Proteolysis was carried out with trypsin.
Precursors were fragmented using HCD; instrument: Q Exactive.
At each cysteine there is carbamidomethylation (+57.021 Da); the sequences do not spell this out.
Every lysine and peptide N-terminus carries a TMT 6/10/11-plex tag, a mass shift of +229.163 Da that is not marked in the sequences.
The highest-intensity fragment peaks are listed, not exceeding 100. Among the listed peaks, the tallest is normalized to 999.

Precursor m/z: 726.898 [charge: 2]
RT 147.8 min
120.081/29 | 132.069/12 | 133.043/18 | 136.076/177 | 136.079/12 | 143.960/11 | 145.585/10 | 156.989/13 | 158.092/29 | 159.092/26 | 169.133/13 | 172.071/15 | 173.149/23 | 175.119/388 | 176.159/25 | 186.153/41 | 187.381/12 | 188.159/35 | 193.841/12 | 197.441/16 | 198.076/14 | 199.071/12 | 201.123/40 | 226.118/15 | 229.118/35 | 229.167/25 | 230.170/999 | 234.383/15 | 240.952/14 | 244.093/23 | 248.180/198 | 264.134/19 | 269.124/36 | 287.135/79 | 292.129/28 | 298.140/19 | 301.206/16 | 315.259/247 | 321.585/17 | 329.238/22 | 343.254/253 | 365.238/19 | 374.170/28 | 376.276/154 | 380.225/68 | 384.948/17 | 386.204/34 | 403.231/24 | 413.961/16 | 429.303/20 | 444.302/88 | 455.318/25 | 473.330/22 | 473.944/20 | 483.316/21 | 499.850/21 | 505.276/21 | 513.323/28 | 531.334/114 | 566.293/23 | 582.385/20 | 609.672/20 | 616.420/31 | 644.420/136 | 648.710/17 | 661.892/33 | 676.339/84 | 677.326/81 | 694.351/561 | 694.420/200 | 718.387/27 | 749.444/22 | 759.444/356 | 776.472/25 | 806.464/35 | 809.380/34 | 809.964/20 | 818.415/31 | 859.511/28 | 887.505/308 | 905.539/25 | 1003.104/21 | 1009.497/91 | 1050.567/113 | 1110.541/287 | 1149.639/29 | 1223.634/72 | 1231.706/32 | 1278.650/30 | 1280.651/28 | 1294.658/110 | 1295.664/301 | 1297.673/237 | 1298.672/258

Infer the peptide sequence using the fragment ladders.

The 2+ precursor at m/z 726.898 corresponds to a neutral mass of 1451.781 Da.

With water plus a proton (19.018) as the starting point, the y ladder from the C-terminus reads:
y1 175.119: +156.101 = R
y3 403.231: +228.112 = a gap that fits D + L/I, or E + V, or M + P (order open)
y4 566.293: +163.062 = Y
y5 694.351: +128.058 = Q
y6 809.380: +115.029 = D
y8 1009.497: +200.117 = a gap that fits L/I + S, or T + V (order open)
y9 1110.541: +101.044 = T
The last y ion falls 342.25 short of MH+, which corresponds to L/I with the terminal +229.16

b ions: N-terminus first, starting mass one proton (1.007):
b1 343.254: +342.247 = L/I with the terminal +229.16
b2 444.302: +101.048 = T
b3 531.334: +87.032 = S
b4 644.420: +113.086 = L/I
b5 759.444: +115.024 = D
b6 887.505: +128.061 = Q
b7 1050.567: +163.062 = Y
b8 1149.639: +99.072 = V
MH+ minus water minus the last b ion: 285.14 = a gap that fits E + R, or V + W (order open)

From b 1149.639, y 175.119 and the neutral mass: 129.04 = E

The peptide that matches is ITSLDQYVER, with a calculated mass of 1451.782 Da. The masses do not tell L from I, so that choice is not read from the ladders.

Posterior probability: 0.99
Matched peaks:
| m/z | ion |
|---|---|
| 136.076 | Y immonium |
| 158.092 | y_1-NH3+ |
| 175.119 | y_1+ |
| 201.123 | internal-SL |
| 229.118 | internal-LD |
| 230.170 | cleaved tag |
| 244.093 | internal-DQ |
| 264.134 | internal-QY-CO |
| 287.135 | y_2-NH3+ |
| 292.129 | internal-QY |
| 315.259 | a_1+ |
| 343.254 | b_1+ |
| 386.204 | y_3-NH3+ |
| 403.231 | y_3+ |
| 444.302 | b_2+ |
| 513.323 | b_3-H2O+ |
| 531.334 | b_3+ |
| 566.293 | y_4+ |
| 616.420 | a_4+ |
| 644.420 | b_4+ |
| 676.339 | y_5-H2O+ |
| 677.326 | y_5-NH3+ |
| 694.351 | y_5+ |
| 718.387 | precursor-NH3++ |
| 759.444 | b_5+ |
| 809.380 | y_6+ |
| 859.511 | a_6+ |
| 887.505 | b_6+ |
| 1009.497 | y_8+ |
| 1050.567 | b_7+ |
| 1110.541 | y_9+ |
| 1149.639 | b_8+ |